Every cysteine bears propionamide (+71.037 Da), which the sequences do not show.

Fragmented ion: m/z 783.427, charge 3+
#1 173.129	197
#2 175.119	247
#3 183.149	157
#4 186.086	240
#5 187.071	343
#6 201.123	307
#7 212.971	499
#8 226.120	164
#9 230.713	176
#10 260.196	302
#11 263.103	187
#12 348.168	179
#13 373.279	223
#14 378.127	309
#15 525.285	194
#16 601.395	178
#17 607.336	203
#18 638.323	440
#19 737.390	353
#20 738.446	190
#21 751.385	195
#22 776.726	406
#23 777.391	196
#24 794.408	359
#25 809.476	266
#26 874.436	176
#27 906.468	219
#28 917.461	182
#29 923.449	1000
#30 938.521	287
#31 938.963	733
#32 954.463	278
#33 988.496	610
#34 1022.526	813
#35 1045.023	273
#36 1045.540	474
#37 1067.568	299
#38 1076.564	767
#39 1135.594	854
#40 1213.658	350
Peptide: (pyro)-QRVEAAVGEVLFQEAHEVILK
ID confidence: 99%
Next best: -
Modifications: cyclisation to pyroglutamate on the N-terminus; Monoisotopic mass: 2347.2536 Da; Intensity explained: 60%; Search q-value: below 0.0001; Species: Bos taurus; Observed mass: 2347.259 Da
Ions assigned:
ion	m/z
b9	923.449
b11	1135.594
b10	1022.526
b17²⁺	938.963
b18²⁺	988.496
b6	638.323
b8	794.408
b7	737.390
y10	1213.658
internal-GE	187.071
y2	260.196
y8	938.521
b19²⁺	1045.023
y7	809.476
y3	373.279
y10²⁺	607.336
b8-NH3	777.391
y9-NH3²⁺	525.285
y6	738.446
y5	601.395
b16²⁺	874.436

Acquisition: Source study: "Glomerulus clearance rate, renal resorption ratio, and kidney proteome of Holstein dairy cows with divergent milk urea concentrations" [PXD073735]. The biological material was derived from Bos taurus. Sample details: strain: German Holstein; material: kidney cortex and medulla; medium: total mixed ration, 15% crude protein. Peptides were generated by digestion with trypsin. Mass spectrometer used: Q Exactive HF.